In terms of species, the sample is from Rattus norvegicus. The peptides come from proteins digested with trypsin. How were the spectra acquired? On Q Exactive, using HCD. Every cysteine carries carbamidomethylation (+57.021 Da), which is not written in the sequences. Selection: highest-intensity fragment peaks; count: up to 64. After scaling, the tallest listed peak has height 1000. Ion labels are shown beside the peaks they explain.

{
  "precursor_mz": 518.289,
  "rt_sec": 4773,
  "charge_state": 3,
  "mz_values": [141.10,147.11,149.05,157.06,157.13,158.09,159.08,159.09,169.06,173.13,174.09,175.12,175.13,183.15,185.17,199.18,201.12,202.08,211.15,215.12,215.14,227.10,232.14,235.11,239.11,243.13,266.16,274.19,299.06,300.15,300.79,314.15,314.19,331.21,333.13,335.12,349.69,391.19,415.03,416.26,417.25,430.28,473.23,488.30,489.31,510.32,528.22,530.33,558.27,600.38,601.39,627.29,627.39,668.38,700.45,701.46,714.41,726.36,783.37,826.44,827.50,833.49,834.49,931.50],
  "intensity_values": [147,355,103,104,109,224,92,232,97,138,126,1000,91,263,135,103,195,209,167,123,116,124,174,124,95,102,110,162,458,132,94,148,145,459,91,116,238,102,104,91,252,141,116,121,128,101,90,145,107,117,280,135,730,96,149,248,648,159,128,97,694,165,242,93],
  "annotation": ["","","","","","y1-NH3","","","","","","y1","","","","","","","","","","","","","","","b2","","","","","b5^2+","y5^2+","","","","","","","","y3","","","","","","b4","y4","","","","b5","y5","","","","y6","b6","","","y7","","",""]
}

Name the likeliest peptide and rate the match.
KHN[Deamidated]M[Oxidation]VVISPILER (98%)

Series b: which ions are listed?
b2, b4, b5 and b6.

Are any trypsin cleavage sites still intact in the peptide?
1, located after K1.

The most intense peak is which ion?
Peak m/z 175.12 -> y1: the last residue (R), charge 1+.

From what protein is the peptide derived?
Beta-ureidopropionase (Upb1, Q03248), residues 157 to 169.